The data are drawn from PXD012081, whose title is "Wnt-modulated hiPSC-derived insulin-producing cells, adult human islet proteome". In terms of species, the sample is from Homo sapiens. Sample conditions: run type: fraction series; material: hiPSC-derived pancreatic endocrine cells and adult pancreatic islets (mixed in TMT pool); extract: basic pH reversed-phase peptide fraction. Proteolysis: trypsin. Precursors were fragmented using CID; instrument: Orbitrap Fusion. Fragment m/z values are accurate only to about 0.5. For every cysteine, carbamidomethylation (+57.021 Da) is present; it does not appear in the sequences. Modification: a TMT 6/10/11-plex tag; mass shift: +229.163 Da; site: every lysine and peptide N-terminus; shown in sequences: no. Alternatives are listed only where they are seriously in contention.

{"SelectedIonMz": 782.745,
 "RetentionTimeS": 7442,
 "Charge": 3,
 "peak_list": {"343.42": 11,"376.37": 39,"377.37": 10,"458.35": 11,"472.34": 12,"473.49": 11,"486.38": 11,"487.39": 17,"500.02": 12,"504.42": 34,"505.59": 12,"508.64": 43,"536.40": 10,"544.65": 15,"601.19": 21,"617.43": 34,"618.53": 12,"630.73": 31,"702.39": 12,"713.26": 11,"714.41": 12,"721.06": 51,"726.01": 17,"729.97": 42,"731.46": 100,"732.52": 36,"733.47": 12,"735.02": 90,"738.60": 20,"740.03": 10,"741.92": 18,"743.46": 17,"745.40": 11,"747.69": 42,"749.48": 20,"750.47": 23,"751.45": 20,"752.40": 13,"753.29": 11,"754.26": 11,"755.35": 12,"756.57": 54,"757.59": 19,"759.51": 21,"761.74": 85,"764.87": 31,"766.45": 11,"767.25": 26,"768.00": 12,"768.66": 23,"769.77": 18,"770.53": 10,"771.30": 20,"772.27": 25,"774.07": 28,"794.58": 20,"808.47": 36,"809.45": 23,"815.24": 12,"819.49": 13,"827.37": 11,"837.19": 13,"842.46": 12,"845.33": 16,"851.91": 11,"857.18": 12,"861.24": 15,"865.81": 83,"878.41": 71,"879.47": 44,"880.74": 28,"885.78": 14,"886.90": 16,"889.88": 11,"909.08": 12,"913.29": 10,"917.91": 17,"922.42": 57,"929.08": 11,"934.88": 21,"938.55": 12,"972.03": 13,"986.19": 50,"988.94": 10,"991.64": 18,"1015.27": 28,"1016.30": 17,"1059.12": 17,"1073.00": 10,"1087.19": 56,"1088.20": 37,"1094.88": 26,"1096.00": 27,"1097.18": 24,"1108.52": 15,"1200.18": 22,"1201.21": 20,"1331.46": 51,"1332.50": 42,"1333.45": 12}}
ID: IEEENQDLMHFNLQK (prob. 99%)
Matched intensity: 35% | Backbone bonds with an ion: 8 of 14 | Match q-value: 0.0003 | Protein match: Glutamine and serine-rich protein 1 (QSER1, Q2KHR3) | Taxon: Homo sapiens | Residues whose order the peaks leave open: I1-E3, E4-D7, L8-M9
Peak identities:
376.37 y1+
377.37 y1+ iso1
504.42 y2+
505.59 y2+ iso1
601.19 b3+
617.43 y3+
618.53 y3+ iso1
630.73 y8++
731.46 y4+
732.52 y4+ iso1
735.02 b10++
808.47 b11++
865.81 b12++
878.41 y5+
879.47 y5+ iso1
922.42 b13++
986.19 b14++
1331.46 b9+
1332.50 b9+ iso1